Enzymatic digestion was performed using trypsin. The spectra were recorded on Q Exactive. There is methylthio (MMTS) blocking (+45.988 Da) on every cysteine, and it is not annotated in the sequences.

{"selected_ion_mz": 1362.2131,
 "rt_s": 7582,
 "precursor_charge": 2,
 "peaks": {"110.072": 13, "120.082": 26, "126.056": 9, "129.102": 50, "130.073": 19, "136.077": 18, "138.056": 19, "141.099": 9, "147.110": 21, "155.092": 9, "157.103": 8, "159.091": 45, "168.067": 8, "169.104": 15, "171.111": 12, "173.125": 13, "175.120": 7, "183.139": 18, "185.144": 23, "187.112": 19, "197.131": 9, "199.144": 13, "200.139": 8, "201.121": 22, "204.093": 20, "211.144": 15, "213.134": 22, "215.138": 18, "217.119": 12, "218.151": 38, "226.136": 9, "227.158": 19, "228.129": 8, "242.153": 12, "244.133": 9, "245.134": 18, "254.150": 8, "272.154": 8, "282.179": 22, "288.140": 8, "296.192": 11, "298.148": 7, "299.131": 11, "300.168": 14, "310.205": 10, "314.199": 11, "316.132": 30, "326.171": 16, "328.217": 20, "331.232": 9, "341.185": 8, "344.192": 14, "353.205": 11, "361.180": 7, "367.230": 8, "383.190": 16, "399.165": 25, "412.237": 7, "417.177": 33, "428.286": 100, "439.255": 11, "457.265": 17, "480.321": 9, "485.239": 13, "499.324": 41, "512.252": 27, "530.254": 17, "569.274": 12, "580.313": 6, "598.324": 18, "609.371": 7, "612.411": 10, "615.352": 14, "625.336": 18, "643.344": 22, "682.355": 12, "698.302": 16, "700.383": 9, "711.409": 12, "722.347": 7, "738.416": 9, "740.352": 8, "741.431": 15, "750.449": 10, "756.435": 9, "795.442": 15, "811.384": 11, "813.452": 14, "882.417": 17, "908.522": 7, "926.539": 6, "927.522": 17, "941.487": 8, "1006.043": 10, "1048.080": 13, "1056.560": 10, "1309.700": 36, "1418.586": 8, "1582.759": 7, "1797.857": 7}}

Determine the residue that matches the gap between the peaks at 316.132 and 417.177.
Gap 101.045: threonine (T), residue mass 101.048.

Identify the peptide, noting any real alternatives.
WETLLLGLGASGSEPGVEGEEIAPLAK
Posterior probability: 95%

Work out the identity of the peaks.
- y1-H2O, 129.102
- imm W, 159.091
- y2-H2O, 200.139
- y2-NH3, 201.121
- y2, 218.151
- internal-PGV, 254.150
- internal-IAP, 282.179
- b2, 316.132
- y3, 331.232
- internal-EPGV, 383.190
- b3-H2O, 399.165
- b3, 417.177
- y4, 428.286
- internal-ETLL, 457.265
- y5, 499.324
- b4-H2O, 512.252
- b4, 530.254
- y6, 612.411
- a5, 615.352
- b5-H2O, 625.336
- b5, 643.344
- b6-H2O, 738.416
- b6, 756.435
- b7-H2O, 795.442
- b7, 813.452
- b8-H2O, 908.522
- b8, 926.539
- y9, 927.522
- y10, 1056.560
- y13, 1309.700
- y19, 1797.857